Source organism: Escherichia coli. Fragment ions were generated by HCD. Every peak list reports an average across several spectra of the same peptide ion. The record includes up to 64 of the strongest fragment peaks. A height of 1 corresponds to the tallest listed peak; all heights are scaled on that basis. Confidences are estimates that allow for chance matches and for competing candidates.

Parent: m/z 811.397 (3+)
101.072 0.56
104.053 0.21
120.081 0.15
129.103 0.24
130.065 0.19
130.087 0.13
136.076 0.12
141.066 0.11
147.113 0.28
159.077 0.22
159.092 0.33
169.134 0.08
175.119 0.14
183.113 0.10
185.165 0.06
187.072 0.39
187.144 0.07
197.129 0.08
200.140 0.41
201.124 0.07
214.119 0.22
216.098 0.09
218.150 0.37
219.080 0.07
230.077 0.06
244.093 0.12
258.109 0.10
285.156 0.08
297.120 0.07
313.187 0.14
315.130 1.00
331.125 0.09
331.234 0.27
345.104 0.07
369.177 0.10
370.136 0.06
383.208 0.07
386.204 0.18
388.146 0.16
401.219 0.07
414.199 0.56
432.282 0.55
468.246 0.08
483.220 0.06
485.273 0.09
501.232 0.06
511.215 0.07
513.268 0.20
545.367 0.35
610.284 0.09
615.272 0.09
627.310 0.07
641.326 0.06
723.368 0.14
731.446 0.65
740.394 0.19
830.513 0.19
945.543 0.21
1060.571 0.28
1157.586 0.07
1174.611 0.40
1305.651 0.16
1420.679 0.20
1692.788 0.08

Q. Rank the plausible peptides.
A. GEQVVNIGSQDMNDDVWLTLAK
Estimated confidence: 0.99

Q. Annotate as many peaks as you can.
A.
m/z 101.072: imm(Q)
m/z 104.053: imm(M)
m/z 129.103: y1-H2O
m/z 130.087: y1-NH3
m/z 147.113: y1
m/z 159.077: a2
m/z 159.092: imm(W)
m/z 187.072: b2
m/z 200.140: y2-H2O
m/z 201.124: y2-NH3
m/z 214.119: int. VN
m/z 216.098: int. SQ
m/z 218.150: y2
m/z 230.077: int. ND
m/z 244.093: int. QD
m/z 258.109: int. EQ
m/z 285.156: int. NIG
m/z 297.120: b3-H2O
m/z 313.187: int. VVN
m/z 315.130: b3
m/z 331.125: int. SQD
m/z 331.234: y3
m/z 345.104: int. NDD
m/z 383.208: int. WLT-H2O
m/z 386.204: a4
m/z 388.146: int. GSQD
m/z 401.219: int. WLT
m/z 414.199: b4
m/z 432.282: y4
m/z 485.273: a5
m/z 513.268: b5
m/z 545.367: y5
m/z 610.284: b6-NH3
m/z 627.310: b6
m/z 723.368: b7-NH3
m/z 731.446: y6
m/z 740.394: b7
m/z 830.513: y7
m/z 945.543: y8
m/z 1060.571: y9
m/z 1157.586: y10-NH3
m/z 1174.611: y10
m/z 1305.651: y11
m/z 1420.679: y12
m/z 1692.788: y15

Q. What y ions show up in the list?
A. y1, y2, y3, y4, y5, y6, y7, y8, y9, y10, y11, y12 and y15.

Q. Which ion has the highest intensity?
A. m/z 315.130 is identified as b3, representing the first 3 residues (GEQ), charge 1+.

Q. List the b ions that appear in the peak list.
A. b2, b3, b4, b5, b6 and b7.